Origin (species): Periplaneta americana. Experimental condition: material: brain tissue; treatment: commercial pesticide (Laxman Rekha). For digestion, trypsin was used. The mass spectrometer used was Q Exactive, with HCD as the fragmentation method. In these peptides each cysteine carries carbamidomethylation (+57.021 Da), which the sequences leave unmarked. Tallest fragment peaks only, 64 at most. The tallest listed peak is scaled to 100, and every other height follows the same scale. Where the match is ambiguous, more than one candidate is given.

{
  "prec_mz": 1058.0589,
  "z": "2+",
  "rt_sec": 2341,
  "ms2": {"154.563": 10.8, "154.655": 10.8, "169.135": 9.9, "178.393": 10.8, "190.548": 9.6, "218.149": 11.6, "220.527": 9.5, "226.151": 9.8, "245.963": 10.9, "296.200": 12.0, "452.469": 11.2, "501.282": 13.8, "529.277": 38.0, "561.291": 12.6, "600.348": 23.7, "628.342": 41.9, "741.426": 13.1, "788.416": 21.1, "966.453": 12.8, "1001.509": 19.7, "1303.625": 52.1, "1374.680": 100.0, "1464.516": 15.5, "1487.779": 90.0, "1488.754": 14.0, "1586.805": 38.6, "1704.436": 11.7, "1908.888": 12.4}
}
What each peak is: y2+ +AK = 218.149, y5+ +EDV = 561.291, y7+ +NI = 788.416, y10+ +GGV = 1001.509, y13+ +SSQ = 1303.625, y14+ +A = 1374.680, y15+ +I = 1487.779, b6+ = 529.277, b7+ +V = 628.342, b8+ +I = 741.426, a6+ = 501.282, a7+ = 600.348
What it could be:
* AFGGPVVIASSQGGVNIEDVAK (probable, 90%)
Mods: none
Molecular formula: C93H151N25O31
Bond coverage: 8 of 21
Protein: Uncharacterized protein (ANN_24082, A0ABQ8S246)
Observed mass: 2114.103 Da
Order not shown by the fragments: A1-V6, S10-Q12, G13-V15, N16-I17, E18-V20, A21-K22